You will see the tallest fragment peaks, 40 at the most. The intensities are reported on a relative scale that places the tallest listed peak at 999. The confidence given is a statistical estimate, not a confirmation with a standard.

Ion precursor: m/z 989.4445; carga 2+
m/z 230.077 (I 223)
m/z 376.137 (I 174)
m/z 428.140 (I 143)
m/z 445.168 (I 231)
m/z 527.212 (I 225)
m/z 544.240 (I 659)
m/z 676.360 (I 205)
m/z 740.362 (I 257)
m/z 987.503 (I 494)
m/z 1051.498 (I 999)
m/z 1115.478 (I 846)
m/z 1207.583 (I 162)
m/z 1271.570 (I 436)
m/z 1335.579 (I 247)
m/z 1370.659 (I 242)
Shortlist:
* TNDNVVGYPMM[Oxidation]PVYM[Oxidation]SK: 0.40
* TNDNVVGYPM[Oxidation]MPVYM[Oxidation]SK: 0.35
* TNDNVVGYPM[Oxidation]M[Oxidation]PVYMSK: 0.10
Too few site-determining ions to place the modification firmly.
Precursor neutral mass: 1976.874 Da
Assignments (first sequence): y_6 at 740.362; y_9 at 1115.478; b_4 at 445.168; b_5 at 544.240; b_12 at 1335.579; y_9-64 at 1051.498; b_4-17 at 428.140; b_5-17 at 527.212; b_12-64 at 1271.570; ND internal at 230.077; PMM[Oxidation] internal at 376.137

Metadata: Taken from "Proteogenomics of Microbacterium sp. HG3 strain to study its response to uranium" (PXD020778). organism=Microbacterium sp. Sample conditions: strain: HG3. The protein sample was treated with trypsin for digestion. Recorded on Q Exactive HF.